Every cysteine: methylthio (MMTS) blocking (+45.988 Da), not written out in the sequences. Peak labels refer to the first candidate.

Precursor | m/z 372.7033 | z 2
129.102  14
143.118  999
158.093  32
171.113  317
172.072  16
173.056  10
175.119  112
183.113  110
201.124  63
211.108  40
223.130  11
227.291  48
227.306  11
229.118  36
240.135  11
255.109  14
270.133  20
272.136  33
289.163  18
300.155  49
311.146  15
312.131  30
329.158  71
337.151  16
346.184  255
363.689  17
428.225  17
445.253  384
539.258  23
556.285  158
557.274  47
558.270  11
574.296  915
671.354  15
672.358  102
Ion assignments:
m/z 175.119: y1
m/z 289.163: y2
m/z 346.184: y3
m/z 445.253: y4
m/z 223.130: y4 2+
m/z 574.296: y5
m/z 171.113: b2
m/z 300.155: b3
m/z 158.093: y1-NH3
m/z 272.136: y2-NH3
m/z 329.158: y3-NH3
m/z 428.225: y4-NH3
m/z 556.285: y5-H2O
m/z 557.274: y5-NH3
m/z 143.118: a2
m/z 172.072: internal GN
m/z 201.124: internal VE-CO
m/z 211.108: internal VE-H2O
m/z 229.118: internal VE
Sequence: AVEVGNR
How sure: 99%
Also possible: none
Modified residues: none
Theoretical neutral mass: 743.3926 Da
Error: -0.7 ppm
Matched intensity: 88%
Backbone bonds with an ion: 5 of 6
Order not shown by the fragments: A1-V2

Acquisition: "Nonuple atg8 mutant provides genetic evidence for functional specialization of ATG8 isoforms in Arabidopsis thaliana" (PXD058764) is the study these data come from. The biological material was derived from Arabidopsis thaliana. Experimental condition: strain: Col-0; material: seedlings, 7-day-old; extract: streptavidin pull-down of biotinylated proteins, on-bead trypsin digest. Peptides were produced with trypsin as the protease. Instrument used: Orbitrap Exploris 480. Fragmentation used: HCD.